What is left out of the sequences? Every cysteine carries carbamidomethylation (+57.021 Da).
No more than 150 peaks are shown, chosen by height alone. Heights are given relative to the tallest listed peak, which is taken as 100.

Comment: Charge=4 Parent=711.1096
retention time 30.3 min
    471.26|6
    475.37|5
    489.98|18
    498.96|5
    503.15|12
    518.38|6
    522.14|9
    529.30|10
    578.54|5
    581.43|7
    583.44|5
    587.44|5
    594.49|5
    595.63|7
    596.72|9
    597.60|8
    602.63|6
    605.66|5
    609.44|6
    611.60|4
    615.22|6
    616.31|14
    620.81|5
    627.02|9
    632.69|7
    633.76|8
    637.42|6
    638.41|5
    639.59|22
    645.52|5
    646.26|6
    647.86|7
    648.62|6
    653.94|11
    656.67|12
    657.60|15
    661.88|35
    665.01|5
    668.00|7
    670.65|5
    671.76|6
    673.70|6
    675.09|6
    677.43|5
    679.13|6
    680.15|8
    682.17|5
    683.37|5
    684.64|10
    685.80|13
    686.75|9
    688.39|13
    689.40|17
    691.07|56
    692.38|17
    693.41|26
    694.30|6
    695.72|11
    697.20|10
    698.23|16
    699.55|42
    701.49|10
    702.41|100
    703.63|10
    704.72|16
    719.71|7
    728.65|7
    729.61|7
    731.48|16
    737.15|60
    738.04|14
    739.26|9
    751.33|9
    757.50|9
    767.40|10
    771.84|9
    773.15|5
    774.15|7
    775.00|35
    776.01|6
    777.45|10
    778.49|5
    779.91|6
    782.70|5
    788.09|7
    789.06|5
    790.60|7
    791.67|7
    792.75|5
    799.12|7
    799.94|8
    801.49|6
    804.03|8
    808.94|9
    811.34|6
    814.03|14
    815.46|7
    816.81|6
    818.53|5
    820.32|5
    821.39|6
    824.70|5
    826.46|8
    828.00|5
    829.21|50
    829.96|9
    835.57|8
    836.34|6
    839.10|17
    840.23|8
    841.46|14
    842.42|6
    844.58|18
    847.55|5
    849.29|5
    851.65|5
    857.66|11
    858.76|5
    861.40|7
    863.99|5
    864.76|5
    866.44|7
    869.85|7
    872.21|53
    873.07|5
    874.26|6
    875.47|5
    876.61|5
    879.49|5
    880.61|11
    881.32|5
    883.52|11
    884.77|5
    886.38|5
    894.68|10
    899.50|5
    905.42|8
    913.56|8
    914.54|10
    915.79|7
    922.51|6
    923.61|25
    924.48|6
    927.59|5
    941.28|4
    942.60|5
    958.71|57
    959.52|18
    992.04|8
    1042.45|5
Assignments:
475.37,y(4)
661.88,y(18)^3 or b(12)-H2O^2
699.55,y(19)^3
737.15,y(20)^3 or b(19)^3
751.33,y(13)^2
775.00,y(21)^3
808.94,y(14)^2
829.21,y(22)^3
841.46,b(7)-H2O
844.58,y(15)^2
872.21,y(23)^3
923.61,y(17)^2
992.04,y(18)^2
Candidate sequences:
* QVEYLLIHGTADDNVHFQQSAQLSK [98%]
Modifications: none
Molecular formula: C125H193N35O41
Error: -0.0 ppm
Share of listed intensity explained: 22%
Cleavages seen: 10 of 24
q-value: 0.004
Observed mass: 2840.409 Da

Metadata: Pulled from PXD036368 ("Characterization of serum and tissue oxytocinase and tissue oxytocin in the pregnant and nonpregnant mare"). Sample organism: Equus caballus. Tissue homogenized in RIPA buffer, SDS-PAGE, gel bands excised, in-gel trypsin digestion; nanoLC on PepMap C18 with a 60 min gradient, Orbitrap Fusion positive mode, DDA with CID ion-trap MS/MS. Digestion enzyme: trypsin. The instrument used was Orbitrap Fusion. Fragment m/z values are accurate only to about 0.5.